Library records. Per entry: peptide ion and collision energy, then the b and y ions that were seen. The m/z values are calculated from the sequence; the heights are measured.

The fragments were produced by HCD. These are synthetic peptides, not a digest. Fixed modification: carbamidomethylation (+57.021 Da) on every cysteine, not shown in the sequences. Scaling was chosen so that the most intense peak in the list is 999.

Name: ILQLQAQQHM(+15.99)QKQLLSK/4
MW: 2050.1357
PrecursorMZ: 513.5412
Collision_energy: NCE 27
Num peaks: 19
147.113 83 y1
227.175 666 b2
234.145 125 y2
347.229 42 y3
355.234 250 b3
485.929 125 y12 3+
496.284 83 y8 2+
528.616 166 y13 3+
564.813 166 y9 2+
566.310 749 y14 3+
604.316 333 b10 2+
608.996 999 y15 3+
628.843 125 y10 2+
635.684 83 b16 3+
646.691 916 y16 3+
692.872 125 y11 2+
728.390 749 y12 2+
792.420 500 y13 2+
848.962 541 y14 2+

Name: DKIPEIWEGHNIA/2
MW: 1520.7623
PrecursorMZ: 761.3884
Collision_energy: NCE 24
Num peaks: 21
244.129 569 b2
317.182 20 y3
357.213 939 b3
454.241 30 y4
511.262 80 y5
583.285 160 y10 2+
603.301 30 b10 2+
639.828 100 y11 2+
640.305 100 y6
660.323 270 b11 2+
696.393 110 b6
703.875 60 y12 2+
716.865 420 b12 2+
826.384 140 y7
882.472 30 b7
939.468 50 y8
1011.515 30 b8
1068.511 30 y9
1165.564 999 y10
1205.595 30 b10
1278.648 70 y11

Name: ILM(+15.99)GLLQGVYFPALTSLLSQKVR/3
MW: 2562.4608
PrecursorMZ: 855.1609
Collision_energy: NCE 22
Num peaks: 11
374.211 125 b3
544.316 375 b5
657.400 375 b6
730.435 125 y13 2+
785.459 250 b7
811.967 500 y14 2+
861.501 125 y15 2+
890.012 999 y16 2+
954.041 874 y17 2+
1010.583 874 y18 2+
1095.636 500 y20 2+

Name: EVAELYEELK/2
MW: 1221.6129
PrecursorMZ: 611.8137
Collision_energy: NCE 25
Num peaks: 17
147.113 80 y1
229.118 320 b2
260.197 90 y2
300.155 80 b3
341.176 20 y5 2+
389.239 80 y3
397.718 20 y6 2+
429.198 70 b4
462.240 30 y7 2+
497.758 140 y8 2+
518.282 250 y4
542.282 30 b5
547.292 20 y9 2+
681.345 839 y5
794.429 859 y6
923.472 380 y7
994.509 999 y8

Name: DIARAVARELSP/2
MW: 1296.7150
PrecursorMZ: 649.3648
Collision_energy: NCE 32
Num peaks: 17
116.071 210 y1
203.103 180 y2
229.118 90 b2
300.155 20 b3
427.254 80 b8 2+
456.257 50 b4
491.775 130 b9 2+
499.791 20 y9 2+
527.294 20 b5
535.309 50 y10 2+
548.317 80 b10 2+
591.851 999 y11 2+
626.362 30 b6
672.367 30 y6
697.399 20 b7
771.436 20 y7
842.473 60 y8

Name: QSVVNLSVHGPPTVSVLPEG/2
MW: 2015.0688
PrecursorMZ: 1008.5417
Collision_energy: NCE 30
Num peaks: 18
205.082 40 y2
216.098 40 b2
302.135 999 y3
315.166 60 b3
414.235 20 b4
415.219 150 y4
528.278 10 b5
658.852 20 b13 2+
700.388 10 y7
708.386 20 b14 2+
751.902 40 b15 2+
964.521 50 b9
995.541 20 y10
1021.543 40 b10
1189.621 20 y12
1415.764 10 b14
1601.865 30 b16
1714.949 70 b17

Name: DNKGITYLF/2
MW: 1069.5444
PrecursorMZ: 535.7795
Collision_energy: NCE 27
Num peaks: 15
166.086 999 y1
230.077 20 b2
279.170 380 y2
315.166 10 b6 2+
358.172 30 b3
396.698 60 b7 2+
415.194 40 b4
442.234 20 y3
453.240 30 b8 2+
528.278 180 b5
543.281 20 y4
629.325 160 b6
792.389 669 b7
841.482 30 y7
905.473 250 b8

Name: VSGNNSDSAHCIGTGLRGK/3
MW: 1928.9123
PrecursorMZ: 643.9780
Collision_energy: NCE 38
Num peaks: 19
147.113 110 y1
187.108 310 b2
530.341 120 y5
549.795 280 y10 2+
628.830 310 y12 2+
631.389 240 y6
686.344 130 y13 2+
688.410 999 y7
729.860 260 y14 2+
786.881 130 y15 2+
801.494 539 y8
843.902 110 y16 2+
863.900 200 b17 2+
872.413 290 y17 2+
915.929 360 y18 2+
961.525 879 y9
1098.584 390 y10
1169.621 140 y11
1256.653 230 y12

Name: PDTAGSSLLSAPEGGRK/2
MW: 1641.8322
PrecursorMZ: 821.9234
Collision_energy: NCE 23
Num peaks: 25
213.087 50 b2
314.135 110 b3
385.172 110 b4
417.257 110 y4
529.225 100 b6
616.257 50 b7
643.352 559 y6
665.360 50 y14 2+
714.389 290 y7
715.884 999 y15 2+
729.341 160 b8
748.871 100 b16 2+
773.397 130 y16 2+
801.421 519 y8
842.425 170 b9
914.505 400 y9
929.457 70 b10
1000.495 120 b11
1027.589 160 y10
1114.621 180 y11
1201.654 80 y12
1226.590 50 b13
1258.675 260 y13
1329.712 70 y14
1430.760 60 y15

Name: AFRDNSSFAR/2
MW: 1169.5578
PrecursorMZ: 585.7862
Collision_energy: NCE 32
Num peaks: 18
175.119 999 y1
219.113 230 b2
246.156 90 y2
375.214 170 b3
393.224 330 y3
463.212 60 b8 2+
476.733 130 y8 2+
480.257 120 y4
490.241 340 b4
550.268 130 y9 2+
567.289 210 y5
604.284 80 b5
681.331 579 y6
691.316 80 b6
778.348 400 b7
796.358 679 y7
925.416 400 b8
996.453 370 b9

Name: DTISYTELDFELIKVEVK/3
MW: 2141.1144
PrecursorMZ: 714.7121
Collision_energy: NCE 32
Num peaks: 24
147.113 300 y1
217.082 959 b2
246.181 490 y2
330.166 120 b3
375.224 260 y3
417.198 110 b4
474.292 350 y4
552.837 60 y9 2+
602.387 549 y5
610.350 120 y10 2+
666.892 330 y11 2+
715.471 300 y6
731.414 450 y12 2+
781.937 759 y13 2+
828.555 310 y7
863.469 519 y14 2+
906.985 999 y15 2+
957.598 360 y8
963.527 90 y16 2+
1104.666 440 y9
1219.693 749 y10
1332.777 450 y11
1461.820 80 y12
1562.868 90 y13

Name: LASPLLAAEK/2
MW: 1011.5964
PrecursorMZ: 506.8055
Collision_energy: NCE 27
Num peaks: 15
147.113 60 y1
185.128 729 b2
272.160 280 b3
276.155 30 y2
322.703 10 y6 2+
347.193 80 y3
371.229 699 y7 2+
414.745 779 y8 2+
418.230 210 y4
482.297 50 b5
531.314 300 y5
644.398 220 y6
741.451 799 y7
828.483 999 y8
899.520 370 y9